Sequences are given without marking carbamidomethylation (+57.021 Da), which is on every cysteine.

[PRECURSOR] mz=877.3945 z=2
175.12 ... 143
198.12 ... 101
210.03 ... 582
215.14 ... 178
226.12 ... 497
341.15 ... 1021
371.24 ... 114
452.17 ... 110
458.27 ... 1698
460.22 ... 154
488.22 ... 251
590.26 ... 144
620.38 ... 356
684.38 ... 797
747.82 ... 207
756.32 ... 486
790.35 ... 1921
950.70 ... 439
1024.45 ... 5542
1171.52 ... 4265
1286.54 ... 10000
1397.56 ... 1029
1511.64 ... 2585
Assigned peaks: y1 175.12; y3 371.24; y4 458.27; y7 790.35; y9 1024.45; y10 1171.52; y11 1286.54; y13 1511.64; y13(2+) 756.32; y12-NH3 1397.56; y13-NH3(2+) 747.82; a2 215.14; internal-PQ-CO 198.12; internal-PQ 226.12; internal-PQD 341.15
Peptide candidates:
- IEPQDFFSGCDSPVR (confidence 0.99)
PTMs: only the fixed ones; Elemental formula: C76H112N20O26S; Calculated mass: 1752.7777 Da; Mass error: -1.9 ppm; Explained intensity: 91%; Bonds covered: 8 of 14; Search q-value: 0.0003; Species: Toxoplasma gondii

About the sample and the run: Species listed for the study: Toxoplasma gondii RH and Toxoplasma gondii PRU. For digestion, trypsin was used.